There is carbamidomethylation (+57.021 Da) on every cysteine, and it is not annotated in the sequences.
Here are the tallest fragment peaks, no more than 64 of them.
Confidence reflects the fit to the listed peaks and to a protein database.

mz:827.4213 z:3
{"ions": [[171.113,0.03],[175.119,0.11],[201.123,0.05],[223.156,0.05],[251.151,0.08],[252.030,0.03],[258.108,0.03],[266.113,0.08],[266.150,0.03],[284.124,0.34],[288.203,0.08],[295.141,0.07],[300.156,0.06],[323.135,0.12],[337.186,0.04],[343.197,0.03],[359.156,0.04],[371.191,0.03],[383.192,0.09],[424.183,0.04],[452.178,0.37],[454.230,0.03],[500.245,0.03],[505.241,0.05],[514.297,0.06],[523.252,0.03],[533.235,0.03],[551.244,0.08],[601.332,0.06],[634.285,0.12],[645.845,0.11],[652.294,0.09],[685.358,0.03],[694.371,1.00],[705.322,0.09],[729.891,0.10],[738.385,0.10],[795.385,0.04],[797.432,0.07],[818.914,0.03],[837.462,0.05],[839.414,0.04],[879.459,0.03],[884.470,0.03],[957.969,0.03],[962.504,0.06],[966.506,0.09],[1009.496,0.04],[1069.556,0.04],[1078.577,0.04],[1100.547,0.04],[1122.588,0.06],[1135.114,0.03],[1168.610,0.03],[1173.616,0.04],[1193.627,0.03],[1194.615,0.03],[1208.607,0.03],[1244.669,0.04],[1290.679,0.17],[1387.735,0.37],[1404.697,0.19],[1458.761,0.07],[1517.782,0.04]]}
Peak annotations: 175.119 (y1); 288.203 (y2); 514.297 (y4); 601.332 (y5); 738.385 (y6); 837.462 (y7); 966.506 (y8); 1122.588 (y10); 1193.627 (y11); 1290.679 (y12); 645.845 (y12++); 1387.735 (y13); 694.371 (y13++); 1458.761 (y14); 729.891 (y14++); 879.459 (y17++); 266.113 (b3); 323.135 (b4); 452.178 (b5); 551.244 (b6); 652.294 (b7); 685.358 (y13-H2O++); 533.235 (b6-H2O); 634.285 (b7-H2O); 705.322 (b8-H2O); 295.141 (a4); 424.183 (a5); 523.252 (a6); 201.123 (int. VT); 258.108 (int. AAD); 266.150 (int. APP); 284.124 (int. PGE); 300.156 (int. ADI); 337.186 (int. APPA); 343.197 (int. VTAA); 359.156 (int. TAAD); 371.191 (int. AADI); 383.192 (int. PGEV); 454.230 (int. PAGVE)
Proposed peptides:
1. [Gln->pyro-Glu]-QGPGEVTAADIAPPAGVEVHSPELR [secure]
Modified residues: cyclisation to pyroglutamate on the N-terminus
Precursor error: +3.1 ppm
Share of listed intensity explained: 79%
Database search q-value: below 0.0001
Taxon: Frankia alni
Stretches of unproven order: Q1-P3, A9-I11, G16-V17, P22-E23

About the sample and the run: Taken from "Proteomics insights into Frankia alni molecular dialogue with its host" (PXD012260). organism=Frankia alni ACN14a. Proteomic profiling of the nitrogen-fixing actinobacterium Frankia alni ACN14a to define proteins involved in its molecular dialogue with its actinorhizal plant host. The proteins underwent trypsin digestion. Recorded on Q Exactive.